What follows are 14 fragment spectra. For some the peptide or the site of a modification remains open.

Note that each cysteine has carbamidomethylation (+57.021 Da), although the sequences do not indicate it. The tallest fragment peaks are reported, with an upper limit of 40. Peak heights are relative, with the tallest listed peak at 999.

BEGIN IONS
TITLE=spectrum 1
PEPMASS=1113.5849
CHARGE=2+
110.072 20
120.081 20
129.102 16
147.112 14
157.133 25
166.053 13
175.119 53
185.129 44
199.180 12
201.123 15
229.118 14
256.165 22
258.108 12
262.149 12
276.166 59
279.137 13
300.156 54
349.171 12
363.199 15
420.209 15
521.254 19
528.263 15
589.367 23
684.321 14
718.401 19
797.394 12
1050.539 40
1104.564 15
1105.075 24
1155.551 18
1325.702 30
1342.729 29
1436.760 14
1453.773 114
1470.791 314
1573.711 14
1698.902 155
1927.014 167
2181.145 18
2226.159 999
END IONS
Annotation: {"a(2)+": 157.13, "y(1)+": 175.12, "b(2)+": 185.13, "LD-CO internal": 201.12, "LD internal": 229.12, "y(2)+": 262.15, "b(3)+": 300.16, "y(3)+": 363.20, "b(5)+": 528.26, "y(5)+": 589.37, "precursor-NH3++": 1105.08, "y(11)-NH3+": 1325.70, "y(11)+": 1342.73, "y(12)-NH3+": 1453.77, "y(12)+": 1470.79, "y(14)+": 1698.90, "y(16)+": 1927.01, "precursor+": 2226.16}
Potential peptides:
* ALDLDLDQPLREEELLTSR [99%]
Elemental formula: C95H160N26O35
Calculated mass: 2225.1539 Da
Precursor mass error: +0.6 ppm
Residues the ladder does not order: A1-L2, L4-D5, L6-D7, P9-E14

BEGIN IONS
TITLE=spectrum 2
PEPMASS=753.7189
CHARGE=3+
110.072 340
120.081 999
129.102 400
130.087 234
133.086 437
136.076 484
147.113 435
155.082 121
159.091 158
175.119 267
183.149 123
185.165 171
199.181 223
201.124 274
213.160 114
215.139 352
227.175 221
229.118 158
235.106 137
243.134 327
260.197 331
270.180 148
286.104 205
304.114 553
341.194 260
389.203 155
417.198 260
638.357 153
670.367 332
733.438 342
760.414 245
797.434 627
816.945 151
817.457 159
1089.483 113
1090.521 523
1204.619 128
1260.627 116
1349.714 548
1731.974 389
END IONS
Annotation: {"imm. H": 110.07, "imm. F": 120.08, "y(1)-H2O+": 129.10, "y(1)-NH3+": 130.09, "y(1)+": 147.11, "a(2)+": 215.14, "b(2)+": 243.13, "y(3)+": 341.19, "y(7)-CH4SO+": 733.44, "y(7)+": 797.43, "b(9)+": 1089.48}
Potential peptides:
* IELEQM(ox)VDDIFLPIM(ox)VHGK [90%]
Elemental formula: C101H163N23O31S2
Calculated mass: 2258.1327 Da
Precursor mass error: +1.0 ppm
Residues the ladder does not order: I1-E2, L3-D9, I10-L12, P13-V16, H17-G18

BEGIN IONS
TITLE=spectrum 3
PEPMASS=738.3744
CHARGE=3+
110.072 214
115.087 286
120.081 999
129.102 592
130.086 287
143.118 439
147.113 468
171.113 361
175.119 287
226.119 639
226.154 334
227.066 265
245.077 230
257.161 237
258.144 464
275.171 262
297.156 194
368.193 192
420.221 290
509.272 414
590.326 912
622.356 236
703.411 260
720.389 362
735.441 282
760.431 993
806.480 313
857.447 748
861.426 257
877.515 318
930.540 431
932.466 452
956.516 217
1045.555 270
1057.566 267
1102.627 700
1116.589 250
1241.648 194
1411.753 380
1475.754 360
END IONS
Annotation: {"imm. F": 120.08, "y(1)+": 175.12, "GLS internal": 258.14, "y(4)+": 420.22, "y(6)+": 590.33, "y(7)+": 703.41, "y(8)+": 760.43, "y(10)+": 930.54}
Potential peptides:
* EPPKPAEEEEFGLGLGLSGTR [90%]
Elemental formula: C97H153N25O34
Calculated mass: 2212.1012 Da
Precursor mass error: +0.1 ppm
Residues the ladder does not order: E1-F11, G12-L13, G16-L17, S18-T20

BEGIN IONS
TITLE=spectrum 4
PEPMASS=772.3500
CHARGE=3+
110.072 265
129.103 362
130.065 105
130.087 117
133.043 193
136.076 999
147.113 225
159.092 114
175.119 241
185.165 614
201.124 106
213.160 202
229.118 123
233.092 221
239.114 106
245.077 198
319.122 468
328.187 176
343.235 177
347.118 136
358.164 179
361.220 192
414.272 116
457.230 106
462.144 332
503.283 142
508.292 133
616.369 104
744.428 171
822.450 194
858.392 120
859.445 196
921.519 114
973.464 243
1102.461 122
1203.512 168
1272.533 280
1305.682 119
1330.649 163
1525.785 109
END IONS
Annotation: {"imm. H": 110.07, "y(1)-H2O+": 129.10, "y(1)-NH3+": 130.09, "a(1)+": 133.04, "y(1)+": 147.11, "imm. W": 159.09, "a(2)+": 319.12, "y(3)+": 343.24, "b(2)+": 347.12, "y(4)+": 414.27, "b(3)+": 462.14, "y(8)+": 822.45, "y(9)+": 921.52}
Potential peptides:
* CWDLASNQCMQVAAHEAPVK [90%]
Elemental formula: C97H151N29O31S3
Calculated mass: 2314.0293 Da
Precursor mass error: -0.5 ppm
Residues the ladder does not order: C1-W2, L4-Q11, A13-E16, P18-V19

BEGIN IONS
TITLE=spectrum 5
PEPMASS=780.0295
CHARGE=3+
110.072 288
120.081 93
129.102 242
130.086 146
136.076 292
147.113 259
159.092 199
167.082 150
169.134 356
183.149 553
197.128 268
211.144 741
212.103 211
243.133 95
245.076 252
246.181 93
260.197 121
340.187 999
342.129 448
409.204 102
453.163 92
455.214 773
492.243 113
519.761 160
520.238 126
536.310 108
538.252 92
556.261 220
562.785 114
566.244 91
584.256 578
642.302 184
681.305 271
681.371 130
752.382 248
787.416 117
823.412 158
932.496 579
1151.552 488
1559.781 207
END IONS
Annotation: {"imm. H": 110.07, "y(1)-H2O+": 129.10, "y(1)-NH3+": 130.09, "imm. Y": 136.08, "y(1)+": 147.11, "imm. W": 159.09, "a(2)+": 183.15, "b(2)+": 211.14, "y(2)+": 246.18, "y(10)-NH3++": 642.30, "y(6)+": 823.41}
Potential peptides:
* IPNSSSGEEHTNYVWNNYVK [60%]

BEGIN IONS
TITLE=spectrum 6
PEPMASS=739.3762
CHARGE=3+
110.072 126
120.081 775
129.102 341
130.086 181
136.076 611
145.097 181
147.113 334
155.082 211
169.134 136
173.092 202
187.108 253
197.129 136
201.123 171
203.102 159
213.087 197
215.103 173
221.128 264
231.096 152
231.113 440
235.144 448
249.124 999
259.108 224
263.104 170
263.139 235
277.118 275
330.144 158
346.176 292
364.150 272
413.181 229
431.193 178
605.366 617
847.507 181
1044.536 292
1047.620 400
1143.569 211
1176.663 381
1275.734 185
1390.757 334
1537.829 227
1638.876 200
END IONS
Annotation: {"imm. F": 120.08, "y(1)-H2O+": 129.10, "y(1)-NH3+": 130.09, "AT-CO internal": 145.10, "y(1)+": 147.11, "AT-H2O internal": 155.08, "AT internal": 173.09, "DV-CO internal": 187.11, "SL internal": 201.12, "TE-CO internal": 203.10, "TE-H2O internal": 213.09, "DV internal": 215.10, "TE internal": 231.10, "a(2)+": 249.12, "b(2)-H2O+": 259.11, "FD internal": 263.10, "b(2)+": 277.12, "b(3)-H2O+": 330.14, "PFT internal": 346.18, "TFD internal": 364.15, "b(4)-H2O+": 431.19, "y(5)+": 605.37, "y(7)+": 847.51, "y(9)+": 1047.62, "y(10)+": 1176.66, "y(11)+": 1275.73, "y(12)+": 1390.76, "y(13)+": 1537.83, "y(14)+": 1638.88}
Potential peptides:
* EFATETFDVESLNKPFTLK [99%]
Elemental formula: C102H154N22O33
Calculated mass: 2215.1049 Da
Precursor mass error: +0.9 ppm
Residues the ladder does not order: E1-F2, A3-E5, S11-L12, N13-K14, P15-L18

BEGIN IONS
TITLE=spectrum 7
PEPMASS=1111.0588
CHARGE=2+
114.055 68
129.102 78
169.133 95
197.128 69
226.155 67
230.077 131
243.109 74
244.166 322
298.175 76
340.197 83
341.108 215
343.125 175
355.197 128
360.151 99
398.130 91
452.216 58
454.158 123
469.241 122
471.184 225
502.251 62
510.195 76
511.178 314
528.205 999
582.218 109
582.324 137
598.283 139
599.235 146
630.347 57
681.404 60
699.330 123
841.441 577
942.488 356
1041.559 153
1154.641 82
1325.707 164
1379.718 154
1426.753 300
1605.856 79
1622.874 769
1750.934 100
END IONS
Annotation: {"b(1)+": 114.06, "y(1)-H2O+": 129.10, "PV-CO internal": 169.13, "PV internal": 197.13, "y(2)-H2O+": 226.16, "DN internal": 230.08, "NQ internal": 243.11, "y(2)+": 244.17, "PVT internal": 298.18, "PNK internal": 340.20, "b(3)+": 343.13, "y(3)-H2O+": 355.20, "b(4)-NH3+": 454.16, "PNKE internal": 469.24, "b(4)+": 471.18, "y(4)+": 502.25, "b(5)-H2O+": 510.20, "b(5)-NH3+": 511.18, "b(5)+": 528.21, "b(6)-NH3+": 582.22, "PVTGNL internal": 582.32, "PNKEE internal": 598.28, "y(5)+": 630.35, "y(7)+": 841.44, "y(8)+": 942.49, "y(9)+": 1041.56, "y(10)+": 1154.64, "y(12)+": 1325.71, "y(13)+": 1426.75, "y(15)-NH3+": 1605.86, "y(15)+": 1622.87, "y(17)+": 1750.93}
Potential peptides:
* (ac)-ADNQGAPVTGNLVTPNKEEPK [99%]
Elemental formula: C94H153N27O35
Calculated mass: 2220.1022 Da
Precursor mass error: +0.4 ppm
Residues the ladder does not order: D2-N3, P7-V8, G10-N11, P15-N16, P20-K21

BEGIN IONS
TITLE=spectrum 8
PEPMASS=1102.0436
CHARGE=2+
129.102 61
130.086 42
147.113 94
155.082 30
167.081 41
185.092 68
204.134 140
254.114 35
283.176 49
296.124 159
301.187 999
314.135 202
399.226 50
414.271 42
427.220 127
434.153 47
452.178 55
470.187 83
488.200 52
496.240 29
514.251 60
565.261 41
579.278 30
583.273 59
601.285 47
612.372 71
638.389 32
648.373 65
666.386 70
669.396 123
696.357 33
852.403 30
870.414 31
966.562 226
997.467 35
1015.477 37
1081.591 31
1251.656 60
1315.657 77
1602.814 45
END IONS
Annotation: {"y(1)-H2O+": 129.10, "y(1)-NH3+": 130.09, "y(1)+": 147.11, "GP internal": 155.08, "SP-H2O internal": 167.08, "SP internal": 185.09, "y(2)+": 204.13, "b(3)-H2O+": 254.11, "y(3)-H2O+": 283.18, "PSE-H2O internal": 296.12, "y(3)+": 301.19, "PSE internal": 314.14, "y(4)+": 414.27, "PSEI internal": 427.22, "b(5)-H2O+": 470.19, "b(5)+": 488.20, "PSEIS internal": 514.25, "b(6)-H2O+": 583.27, "b(6)+": 601.29, "y(6)+": 612.37, "y(7)+": 669.40, "b(9)-H2O+": 870.41, "y(10)+": 966.56, "y(11)+": 1081.59, "y(13)-CH4SO+": 1251.66, "y(13)+": 1315.66, "y(16)+": 1602.81}
Potential peptides:
* SSPSEISTVSM(ox)DPSLGPTIPGK [98%]
Elemental formula: C93H155N23O36S
Calculated mass: 2202.0726 Da
Precursor mass error: +0.0 ppm
Residues the ladder does not order: S1-E5, S7-V9, S10-M11, P13-L15, P17-T18

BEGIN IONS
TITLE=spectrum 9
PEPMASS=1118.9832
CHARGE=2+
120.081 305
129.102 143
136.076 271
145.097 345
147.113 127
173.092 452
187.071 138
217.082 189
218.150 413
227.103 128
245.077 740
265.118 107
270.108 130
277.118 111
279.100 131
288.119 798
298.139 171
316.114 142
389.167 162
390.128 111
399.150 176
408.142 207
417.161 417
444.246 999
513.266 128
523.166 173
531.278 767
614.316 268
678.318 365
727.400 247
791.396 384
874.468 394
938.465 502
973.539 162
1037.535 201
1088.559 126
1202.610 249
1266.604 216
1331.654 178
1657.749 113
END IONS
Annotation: {"imm. F": 120.08, "y(1)-H2O+": 129.10, "imm. Y": 136.08, "a(2)+": 145.10, "y(1)+": 147.11, "b(2)+": 173.09, "AD internal": 187.07, "DE-CO internal": 217.08, "y(2)+": 218.15, "PE internal": 227.10, "DE internal": 245.08, "b(3)-H2O+": 270.11, "FE internal": 277.12, "YD internal": 279.10, "b(3)+": 288.12, "PEA internal": 298.14, "ADE internal": 316.11, "a(4)+": 389.17, "DEY-H2O internal": 390.13, "b(4)-H2O+": 399.15, "DEY internal": 408.14, "b(4)+": 417.16, "y(4)+": 444.25, "y(5)-H2O+": 513.27, "DEYD internal": 523.17, "y(5)+": 531.28, "y(6)-CH4SO+": 614.32, "y(6)+": 678.32, "y(7)-CH4SO+": 727.40, "y(7)+": 791.40, "y(8)-CH4SO+": 874.47, "y(8)+": 938.47, "y(9)-CH4SO+": 973.54, "y(9)+": 1037.54, "y(10)-CH4SO+": 1088.56, "y(11)-CH4SO+": 1202.61, "y(11)+": 1266.60, "y(12)-CH4SO+": 1331.65, "y(14)+": 1657.75}
Potential peptides:
* TADEYDFENDVFLM(ox)SPEAK [99%]
Elemental formula: C98H141N21O37S
Calculated mass: 2235.9518 Da
Precursor mass error: +0.0 ppm
Residues the ladder does not order: T1-A2, D6-E8, N9-D10, P16-E17

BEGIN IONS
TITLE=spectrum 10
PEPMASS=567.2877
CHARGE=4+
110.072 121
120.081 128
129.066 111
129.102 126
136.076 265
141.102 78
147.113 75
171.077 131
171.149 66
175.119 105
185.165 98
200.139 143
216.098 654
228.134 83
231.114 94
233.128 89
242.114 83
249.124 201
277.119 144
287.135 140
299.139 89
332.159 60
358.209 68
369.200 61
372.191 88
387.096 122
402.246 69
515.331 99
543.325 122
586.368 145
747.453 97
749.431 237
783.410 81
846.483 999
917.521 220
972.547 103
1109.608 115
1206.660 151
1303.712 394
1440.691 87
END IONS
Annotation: {"imm. H": 110.07, "imm. F": 120.08, "y(1)-H2O+": 129.10, "y(1)+": 147.11, "GLG internal": 228.13, "a(2)+": 249.12, "b(2)+": 277.12, "b(3)-H2O+": 372.19, "y(5)+": 543.33, "y(10)+": 972.55, "y(11)+": 1109.61, "y(12)+": 1206.66, "y(13)+": 1303.71}
Potential peptides:
* EFLVQCDAPPHSATGLGPNKK [90%]
Elemental formula: C99H156N28O31S
Calculated mass: 2265.1212 Da
Precursor mass error: +0.2 ppm
Residues the ladder does not order: E1-F2, L3-A8, S12-L16, G17-K20

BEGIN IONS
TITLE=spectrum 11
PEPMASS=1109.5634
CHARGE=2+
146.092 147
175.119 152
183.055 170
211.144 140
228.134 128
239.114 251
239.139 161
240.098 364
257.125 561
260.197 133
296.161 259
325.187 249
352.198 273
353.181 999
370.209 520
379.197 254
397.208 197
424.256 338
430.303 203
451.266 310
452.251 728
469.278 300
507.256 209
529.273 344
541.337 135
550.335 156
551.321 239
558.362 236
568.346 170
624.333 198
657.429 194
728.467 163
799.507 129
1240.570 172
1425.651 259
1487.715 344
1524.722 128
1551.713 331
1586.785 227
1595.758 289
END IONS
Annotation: {"VQ internal": 228.13, "b(2)-H2O+": 239.11, "b(2)-NH3+": 240.10, "b(2)+": 257.13, "y(2)+": 260.20, "b(3)-H2O+": 352.20, "b(3)-NH3+": 353.18, "b(3)+": 370.21, "y(4)+": 430.30, "b(4)-H2O+": 451.27, "b(4)-NH3+": 452.25, "b(4)+": 469.28, "y(5)-NH3+": 541.34, "b(5)-H2O+": 550.34, "b(5)-NH3+": 551.32, "y(5)+": 558.36, "b(5)+": 568.35, "y(6)+": 657.43, "y(7)+": 728.47, "y(8)+": 799.51, "y(15)-CH4SO+": 1487.72, "y(15)+": 1551.71, "y(16)-CH4SO+": 1586.79}
Potential peptides:
* QQLVVVGECGDSM(ox)AAVQGLLK [99%]
Elemental formula: C93H160N26O32S2
Calculated mass: 2217.1133 Da
Precursor mass error: -0.5 ppm
Residues the ladder does not order: G7-M13, G18-L19, L20-K21

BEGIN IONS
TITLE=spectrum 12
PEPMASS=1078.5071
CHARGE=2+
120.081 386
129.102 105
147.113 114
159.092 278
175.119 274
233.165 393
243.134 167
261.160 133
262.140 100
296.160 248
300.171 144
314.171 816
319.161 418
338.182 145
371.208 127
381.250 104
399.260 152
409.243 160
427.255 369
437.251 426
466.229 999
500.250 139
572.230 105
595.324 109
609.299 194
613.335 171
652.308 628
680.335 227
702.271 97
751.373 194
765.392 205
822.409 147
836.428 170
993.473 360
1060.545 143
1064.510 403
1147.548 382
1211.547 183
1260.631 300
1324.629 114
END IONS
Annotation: {"imm. F": 120.08, "y(1)+": 175.12, "a(2)+": 233.17, "b(2)+": 261.16, "y(2)+": 338.18, "y(3)+": 437.25, "y(5)+": 609.30, "y(6)+": 680.34, "b(7)-NH3+": 702.27, "y(7)+": 751.37, "y(8)+": 822.41, "y(10)+": 993.47, "y(11)+": 1064.51, "y(12)-CH4SO+": 1147.55, "y(12)+": 1211.55, "y(13)-CH4SO+": 1260.63, "y(13)+": 1324.63}
Potential peptides:
* FIDDGGNLLM(ox)AGNAAAGDVYR [99%]
Elemental formula: C92H142N26O32S
Calculated mass: 2155.0004 Da
Precursor mass error: -0.4 ppm
Residues the ladder does not order: F1-I2, D3-L8, G12-N13, G17-D18

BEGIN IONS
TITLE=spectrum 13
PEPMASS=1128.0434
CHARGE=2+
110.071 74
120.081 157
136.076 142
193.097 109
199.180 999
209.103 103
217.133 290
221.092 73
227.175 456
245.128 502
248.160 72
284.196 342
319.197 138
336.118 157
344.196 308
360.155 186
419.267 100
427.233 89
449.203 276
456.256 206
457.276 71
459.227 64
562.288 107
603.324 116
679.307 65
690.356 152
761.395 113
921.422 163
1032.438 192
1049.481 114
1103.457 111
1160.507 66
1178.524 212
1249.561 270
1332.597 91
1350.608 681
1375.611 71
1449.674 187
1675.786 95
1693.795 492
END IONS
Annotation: {"imm. H": 110.07, "imm. F": 120.08, "imm. Y": 136.08, "GY-CO internal": 193.10, "a(2)+": 199.18, "HA internal": 209.10, "PF-CO internal": 217.13, "GY internal": 221.09, "b(2)+": 227.18, "PF internal": 245.13, "y(2)+": 248.16, "b(3)+": 284.20, "y(3)+": 319.20, "GYD internal": 336.12, "PFV internal": 344.20, "DPF internal": 360.16, "IGYD internal": 449.20, "y(4)+": 456.26, "DPFV internal": 459.23, "b(5)+": 562.29, "y(5)+": 603.32, "y(6)+": 690.36, "y(7)+": 761.40, "y(8)+": 921.42, "y(9)+": 1049.48, "y(10)-H2O+": 1160.51, "y(10)+": 1178.52, "y(11)+": 1249.56, "y(12)-H2O+": 1332.60, "y(12)+": 1350.61, "y(13)+": 1449.67, "y(15)-H2O+": 1675.79, "y(15)+": 1693.80}
Potential peptides:
* IIGYDPFVTAEQCASFHATK [99%]
Elemental formula: C102H151N25O31S
Calculated mass: 2254.0729 Da
Precursor mass error: -0.3 ppm
Residues the ladder does not order: Y4-D5, P6-F7, T19-K20

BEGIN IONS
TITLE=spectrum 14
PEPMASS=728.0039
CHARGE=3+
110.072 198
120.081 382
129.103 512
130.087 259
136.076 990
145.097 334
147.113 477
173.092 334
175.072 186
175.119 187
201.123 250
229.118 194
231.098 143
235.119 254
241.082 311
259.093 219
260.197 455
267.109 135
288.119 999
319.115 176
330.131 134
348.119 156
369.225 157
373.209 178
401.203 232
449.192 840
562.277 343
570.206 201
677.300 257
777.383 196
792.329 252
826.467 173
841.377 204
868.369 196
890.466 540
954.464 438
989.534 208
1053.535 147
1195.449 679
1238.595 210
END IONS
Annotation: {"imm. H": 110.07, "imm. F": 120.08, "y(1)-H2O+": 129.10, "y(1)-NH3+": 130.09, "imm. Y": 136.08, "y(1)+": 147.11, "a(2)+": 175.07, "y(2)+": 260.20, "b(3)-H2O+": 348.12, "y(9)-H2O++": 562.28, "y(10)+": 1238.60}
Potential peptides:
* DSYSPHEKPEDDFFIDLK [60%]

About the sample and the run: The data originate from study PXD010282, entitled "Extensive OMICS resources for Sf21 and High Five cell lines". Species in the dataset: Spodoptera frugiperda and Trichoplusia ni. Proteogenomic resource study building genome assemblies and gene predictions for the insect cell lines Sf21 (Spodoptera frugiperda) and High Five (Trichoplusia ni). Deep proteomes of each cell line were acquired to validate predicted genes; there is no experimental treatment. The sample was digested using trypsin. Processing: isotope clusters collapsed and converted to charge 1; other peaks left as measured.